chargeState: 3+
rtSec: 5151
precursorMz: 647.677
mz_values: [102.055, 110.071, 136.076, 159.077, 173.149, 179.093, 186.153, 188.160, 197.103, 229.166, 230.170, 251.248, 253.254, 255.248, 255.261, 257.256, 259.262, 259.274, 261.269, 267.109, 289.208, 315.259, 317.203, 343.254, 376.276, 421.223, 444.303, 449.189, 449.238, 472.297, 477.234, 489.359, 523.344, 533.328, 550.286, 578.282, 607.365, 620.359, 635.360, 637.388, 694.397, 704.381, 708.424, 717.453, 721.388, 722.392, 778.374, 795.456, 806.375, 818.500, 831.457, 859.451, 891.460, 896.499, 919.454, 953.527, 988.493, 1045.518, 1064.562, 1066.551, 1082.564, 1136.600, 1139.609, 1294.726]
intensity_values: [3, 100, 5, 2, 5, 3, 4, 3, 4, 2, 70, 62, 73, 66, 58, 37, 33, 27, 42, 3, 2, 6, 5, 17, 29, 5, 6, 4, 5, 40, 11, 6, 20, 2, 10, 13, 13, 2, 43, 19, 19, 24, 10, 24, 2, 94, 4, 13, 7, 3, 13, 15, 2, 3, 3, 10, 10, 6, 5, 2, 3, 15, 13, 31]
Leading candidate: (tmt)-IEYSHEGTSANFK(tmt)
Probability correct: 99%
Runners-up: none
Molecular formula: C81[13C]8H135N19[15N]2O27
Monoisotopic mass: 1940.0045 Da
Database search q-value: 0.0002
Source protein: Uncharacterized protein (MGAL_10B007857, A0A8B6DKJ4)
Peaks accounted for: 376.276 = y1, 523.344 = y2, 637.388 = y3, 708.424 = y4, 795.456 = y5, 896.499 = y6, 953.527 = y7, 1082.564 = y8, 343.254 = b1, 472.297 = b2, 635.360 = b3, 722.392 = b4, 859.451 = b5, 988.493 = b6, 1045.518 = b7, 620.359 = y3-NH3, 1064.562 = y8-H2O, 704.381 = b4-H2O, 421.223 = b5-H2O++, 315.259 = a1, 444.303 = a2, 607.365 = a3, 694.397 = a4, 831.457 = a5, 159.077 = int GT, 267.109 = int HE, 102.055 = Imm-E, 110.071 = Imm-H, 136.076 = Imm-Y, 230.170 = cleaved tag

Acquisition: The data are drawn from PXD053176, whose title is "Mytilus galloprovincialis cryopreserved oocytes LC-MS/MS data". Sampled organism(s): Mytilus galloprovincialis. The sample: material: oocytes; multiplexed conditions: seawater control, DMSO 1.5 M, ethylene glycol 1.5 M, each cryoprotectant with flash freezing or monitored slow freezing; fraction: 6. Protease used: trypsin. Acquired on LTQ Orbitrap Elite.